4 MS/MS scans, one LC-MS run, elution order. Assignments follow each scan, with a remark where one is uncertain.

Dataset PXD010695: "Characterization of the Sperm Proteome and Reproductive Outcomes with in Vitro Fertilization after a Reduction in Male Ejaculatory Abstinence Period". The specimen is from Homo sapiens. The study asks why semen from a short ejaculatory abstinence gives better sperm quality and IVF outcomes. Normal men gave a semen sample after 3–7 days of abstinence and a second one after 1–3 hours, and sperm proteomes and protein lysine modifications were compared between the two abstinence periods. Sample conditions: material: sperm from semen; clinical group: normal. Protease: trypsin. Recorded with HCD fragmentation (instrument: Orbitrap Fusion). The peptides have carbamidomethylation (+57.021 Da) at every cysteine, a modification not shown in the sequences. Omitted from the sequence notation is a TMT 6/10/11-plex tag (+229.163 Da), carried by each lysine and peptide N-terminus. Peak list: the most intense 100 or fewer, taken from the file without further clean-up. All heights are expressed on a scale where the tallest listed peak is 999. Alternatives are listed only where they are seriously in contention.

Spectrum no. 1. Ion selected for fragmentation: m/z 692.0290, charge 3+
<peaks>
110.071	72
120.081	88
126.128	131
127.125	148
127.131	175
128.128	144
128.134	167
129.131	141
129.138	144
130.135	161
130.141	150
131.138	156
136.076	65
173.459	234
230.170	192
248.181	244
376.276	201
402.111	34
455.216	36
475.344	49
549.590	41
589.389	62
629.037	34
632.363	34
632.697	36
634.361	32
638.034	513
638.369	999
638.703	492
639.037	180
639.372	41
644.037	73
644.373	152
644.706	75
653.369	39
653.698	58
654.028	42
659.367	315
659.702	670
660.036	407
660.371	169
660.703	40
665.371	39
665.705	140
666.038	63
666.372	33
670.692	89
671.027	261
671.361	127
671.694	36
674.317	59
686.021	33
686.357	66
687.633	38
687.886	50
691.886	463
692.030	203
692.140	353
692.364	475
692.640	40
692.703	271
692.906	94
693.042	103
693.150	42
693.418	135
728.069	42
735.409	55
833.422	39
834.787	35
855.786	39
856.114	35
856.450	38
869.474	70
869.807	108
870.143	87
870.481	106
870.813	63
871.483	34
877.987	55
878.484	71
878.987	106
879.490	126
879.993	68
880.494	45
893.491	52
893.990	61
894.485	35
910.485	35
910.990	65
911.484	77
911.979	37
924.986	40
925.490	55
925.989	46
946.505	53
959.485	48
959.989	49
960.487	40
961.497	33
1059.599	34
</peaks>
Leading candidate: unknown

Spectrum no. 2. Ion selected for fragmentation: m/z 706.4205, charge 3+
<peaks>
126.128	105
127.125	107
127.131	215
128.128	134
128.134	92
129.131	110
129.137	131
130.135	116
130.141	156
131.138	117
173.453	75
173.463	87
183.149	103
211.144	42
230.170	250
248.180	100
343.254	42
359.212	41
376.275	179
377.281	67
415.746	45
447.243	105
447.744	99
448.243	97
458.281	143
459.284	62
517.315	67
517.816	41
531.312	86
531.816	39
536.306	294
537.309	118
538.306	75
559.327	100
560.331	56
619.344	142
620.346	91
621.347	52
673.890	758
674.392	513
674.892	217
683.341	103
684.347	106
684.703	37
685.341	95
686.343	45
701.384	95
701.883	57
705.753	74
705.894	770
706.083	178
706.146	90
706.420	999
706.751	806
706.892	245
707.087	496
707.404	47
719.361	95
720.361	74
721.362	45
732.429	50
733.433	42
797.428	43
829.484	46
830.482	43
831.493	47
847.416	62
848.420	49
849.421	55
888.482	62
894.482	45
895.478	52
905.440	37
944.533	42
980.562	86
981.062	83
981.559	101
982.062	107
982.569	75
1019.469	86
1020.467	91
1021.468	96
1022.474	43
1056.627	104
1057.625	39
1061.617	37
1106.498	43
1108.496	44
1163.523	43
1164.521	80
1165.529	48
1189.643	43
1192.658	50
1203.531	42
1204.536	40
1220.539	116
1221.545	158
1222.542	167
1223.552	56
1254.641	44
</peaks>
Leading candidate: GTGCKVPQDVLQK (prob. 35%) or something unlisted (prob. 65%)
Fragment assignments: 126.128 -> reporter, 127.125 -> reporter, 127.131 -> reporter, 128.128 -> reporter, 128.134 -> reporter, 129.131 -> reporter, 129.137 -> reporter, 130.135 -> reporter, 130.141 -> reporter, 131.138 -> reporter, 230.170 -> whole tag, 376.275 -> y1, 377.281 -> y1 M+1, 531.312 -> b6^2+, 531.816 -> b6^2+ M+1, 701.384 -> b9^2+, 701.883 -> b9^2+ M+1, 706.420 -> prec^3+, 706.751 -> prec^3+ M+1, 707.087 -> prec^3+ M+2, 944.533 -> b5-H2O, 1056.627 -> y7, 1057.625 -> y7 M+1, 1061.617 -> b6
Likely co-fragmented peptide: IDTCQGDSGGPLM[Oxidation]CK (3+), giving 458.281 -> b2, 536.306 -> y2, 559.327 -> b3, 683.341 -> y3, 719.361 -> b4, 847.416 -> b5, 1019.469 -> b7, 1106.498 -> b8, 1163.523 -> b9, 1220.539 -> b10

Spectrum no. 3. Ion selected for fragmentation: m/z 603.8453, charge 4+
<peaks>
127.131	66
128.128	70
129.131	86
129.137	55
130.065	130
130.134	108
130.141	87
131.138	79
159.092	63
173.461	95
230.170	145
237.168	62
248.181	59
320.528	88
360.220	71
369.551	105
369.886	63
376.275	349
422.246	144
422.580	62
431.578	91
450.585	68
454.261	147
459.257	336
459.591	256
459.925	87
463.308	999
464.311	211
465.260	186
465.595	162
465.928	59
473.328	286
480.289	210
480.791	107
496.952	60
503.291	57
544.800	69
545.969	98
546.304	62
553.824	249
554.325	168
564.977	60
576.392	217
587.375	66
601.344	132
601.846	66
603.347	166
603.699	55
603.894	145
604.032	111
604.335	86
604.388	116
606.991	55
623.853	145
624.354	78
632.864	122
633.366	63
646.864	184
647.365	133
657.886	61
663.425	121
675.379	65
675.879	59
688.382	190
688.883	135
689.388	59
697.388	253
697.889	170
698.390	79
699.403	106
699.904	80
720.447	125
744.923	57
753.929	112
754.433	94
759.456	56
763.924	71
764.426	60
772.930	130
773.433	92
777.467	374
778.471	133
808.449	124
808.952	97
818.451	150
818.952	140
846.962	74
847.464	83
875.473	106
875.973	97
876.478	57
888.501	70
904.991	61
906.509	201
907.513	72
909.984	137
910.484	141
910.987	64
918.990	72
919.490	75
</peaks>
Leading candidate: LDEHIIPLGSM[Oxidation]AINSISK (prob. 75%) or something unlisted (prob. 25%)
Fragment assignments: 127.131 -> reporter, 128.128 -> reporter, 129.131 -> reporter, 129.137 -> reporter, 130.134 -> reporter, 130.141 -> reporter, 131.138 -> reporter, 230.170 -> whole tag, 376.275 -> y1, 463.308 -> y2, 464.311 -> y2 M+1, 576.392 -> y3, 663.425 -> y4, 759.456 -> y5-H2O, 777.467 -> y5, 778.471 -> y5 M+1, 818.451 -> b13^2+, 818.952 -> b13^2+ M+1, 875.473 -> b14^2+, 875.973 -> b14^2+ M+1, 876.478 -> b14^2+ M+2, 909.984 -> b15-H2O^2+, 910.484 -> b15-H2O^2+ M+1, 910.987 -> b15-H2O^2+ M+2, 918.990 -> b15^2+, 919.490 -> b15^2+ M+1

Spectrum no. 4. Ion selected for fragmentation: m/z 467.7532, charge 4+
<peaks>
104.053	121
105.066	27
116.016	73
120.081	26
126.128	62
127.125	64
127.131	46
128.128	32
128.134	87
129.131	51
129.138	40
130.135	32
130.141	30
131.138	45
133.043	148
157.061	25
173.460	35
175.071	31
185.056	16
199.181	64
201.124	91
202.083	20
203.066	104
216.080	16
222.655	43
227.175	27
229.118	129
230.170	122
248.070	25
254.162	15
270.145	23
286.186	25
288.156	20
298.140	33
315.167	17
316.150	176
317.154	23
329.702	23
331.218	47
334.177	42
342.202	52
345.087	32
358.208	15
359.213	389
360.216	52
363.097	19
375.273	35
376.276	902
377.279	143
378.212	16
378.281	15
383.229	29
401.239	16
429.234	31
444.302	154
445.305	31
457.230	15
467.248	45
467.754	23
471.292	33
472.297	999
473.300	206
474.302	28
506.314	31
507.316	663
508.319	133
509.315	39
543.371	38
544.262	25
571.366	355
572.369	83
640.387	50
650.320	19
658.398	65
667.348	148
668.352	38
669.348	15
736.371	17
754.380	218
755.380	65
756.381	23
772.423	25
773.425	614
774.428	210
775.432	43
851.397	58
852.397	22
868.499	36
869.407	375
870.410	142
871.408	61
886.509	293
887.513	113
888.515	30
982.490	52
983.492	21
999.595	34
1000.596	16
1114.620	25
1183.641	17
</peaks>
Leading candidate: EIVSDLIDSCMK (prob. 99%)
Fragment assignments: 104.053 -> imm M, 126.128 -> reporter, 127.125 -> reporter, 127.131 -> reporter, 128.128 -> reporter, 128.134 -> reporter, 129.131 -> reporter, 129.138 -> reporter, 130.135 -> reporter, 130.141 -> reporter, 131.138 -> reporter, 133.043 -> imm C(cam), 175.071 -> int SD-CO, 185.056 -> int SD-H2O, 199.181 -> int LI-CO, 201.124 -> int DL-CO, 203.066 -> int SD, 227.175 -> int LI, 229.118 -> int DL, 230.170 -> whole tag, 248.070 -> int SC, 254.162 -> y2^2+, 298.140 -> int SDL-H2O, 316.150 -> int SDL, 317.154 -> int SDL M+1, 331.218 -> a1, 334.177 -> y3^2+, 342.202 -> int DLI, 345.087 -> int DSC-H2O, 359.213 -> b1, 360.216 -> b1 M+1, 363.097 -> int DSC, 376.276 -> y1, 377.279 -> y1 M+1, 378.281 -> y1 M+2, 429.234 -> int SDLI, 444.302 -> a2, 445.305 -> a2 M+1, 457.230 -> int DLID, 467.754 -> prec^4+, 472.297 -> b2, 473.300 -> b2 M+1, 474.302 -> b2 M+2, 507.316 -> y2, 508.319 -> y2 M+1, 543.371 -> a3, 571.366 -> b3, 572.369 -> b3 M+1, 640.387 -> b4-H2O, 650.320 -> y3-NH3, 658.398 -> b4, 667.348 -> y3, 668.352 -> y3 M+1, 736.371 -> y4-H2O, 754.380 -> y4, 755.380 -> y4 M+1, 756.381 -> y4 M+2, 773.425 -> b5, 774.428 -> b5 M+1, 775.432 -> b5 M+2, 851.397 -> y5-H2O, 852.397 -> y5-H2O M+1, 868.499 -> b6-H2O, 869.407 -> y5, 870.410 -> y5 M+1, 871.408 -> y5 M+2, 886.509 -> b6, 887.513 -> b6 M+1, 888.515 -> b6 M+2, 982.490 -> y6, 983.492 -> y6 M+1, 999.595 -> b7, 1000.596 -> b7 M+1, 1114.620 -> b8, 1183.641 -> b9-H2O